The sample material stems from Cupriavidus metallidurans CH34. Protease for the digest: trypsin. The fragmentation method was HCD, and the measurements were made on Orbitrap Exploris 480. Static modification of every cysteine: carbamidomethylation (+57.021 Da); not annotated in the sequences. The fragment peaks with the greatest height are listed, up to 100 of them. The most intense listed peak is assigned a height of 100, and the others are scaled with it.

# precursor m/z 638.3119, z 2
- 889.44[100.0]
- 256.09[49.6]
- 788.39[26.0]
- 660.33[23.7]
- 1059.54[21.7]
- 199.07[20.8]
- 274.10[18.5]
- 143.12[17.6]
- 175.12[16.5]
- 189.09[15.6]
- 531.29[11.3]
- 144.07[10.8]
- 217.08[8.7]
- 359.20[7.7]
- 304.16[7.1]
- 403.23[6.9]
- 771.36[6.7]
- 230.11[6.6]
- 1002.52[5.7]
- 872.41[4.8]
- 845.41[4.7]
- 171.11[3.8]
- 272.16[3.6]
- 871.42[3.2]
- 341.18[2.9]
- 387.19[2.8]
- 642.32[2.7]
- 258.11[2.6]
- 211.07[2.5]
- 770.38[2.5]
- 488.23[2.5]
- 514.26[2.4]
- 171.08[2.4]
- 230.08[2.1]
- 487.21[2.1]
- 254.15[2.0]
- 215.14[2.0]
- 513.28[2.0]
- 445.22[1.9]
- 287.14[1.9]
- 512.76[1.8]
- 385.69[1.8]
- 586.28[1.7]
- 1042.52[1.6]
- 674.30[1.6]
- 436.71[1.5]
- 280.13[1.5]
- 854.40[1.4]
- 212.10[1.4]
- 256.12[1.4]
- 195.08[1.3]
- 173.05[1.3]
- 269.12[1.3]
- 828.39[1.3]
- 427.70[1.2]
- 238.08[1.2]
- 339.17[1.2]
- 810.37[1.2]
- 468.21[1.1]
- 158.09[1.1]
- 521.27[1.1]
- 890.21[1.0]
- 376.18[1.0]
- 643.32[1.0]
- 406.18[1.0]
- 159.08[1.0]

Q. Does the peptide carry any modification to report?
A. No reportable modification.

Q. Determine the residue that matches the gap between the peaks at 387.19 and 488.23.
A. Gap: 101.04 | Match: threonine (T) | Residue mass: 101.05

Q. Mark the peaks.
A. 175.12 = y1, 304.16 = y2, 403.23 = y3, 531.29 = y4, 660.33 = y5, 788.39 = y6, 889.44 = y7, 445.22 = y7^2, 1002.52 = y8, 1059.54 = y9, 217.08 = b2, 274.10 = b3, 387.19 = b4, 488.23 = b5, 158.09 = y1-NH3, 287.14 = y2-NH3, 513.28 = y4-H2O, 514.26 = y4-NH3, 642.32 = y5-H2O, 770.38 = y6-H2O, 771.36 = y6-NH3, 385.69 = y6-H2O^2, 871.42 = y7-H2O, 872.41 = y7-NH3, 436.71 = y7-NH3^2, 1042.52 = y9-NH3, 521.27 = y9-H2O^2, 199.07 = b2-H2O, 256.09 = b3-H2O, 189.09 = a2, 143.12 = int. GI-CO, 159.08 = int. TG, 171.11 = int. GI, 212.10 = int. TQ-H2O, 215.14 = int. IT, 230.11 = int. TQ, 254.15 = int. TGI-H2O, 258.11 = int. QE, 272.16 = int. TGI, 487.21 = int. TQEQ

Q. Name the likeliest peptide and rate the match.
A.
* DTGITQEQVER (0.99)

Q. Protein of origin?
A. Carboxymethylenebutenolidase (Dienelactone hydrolase) (Rmet_2622, Q1LK27), residues 223 to 233.

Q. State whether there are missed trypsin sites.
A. It has none.

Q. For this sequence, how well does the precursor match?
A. Taking 638.3124 as the calculated m/z, the error equals -0.8 ppm.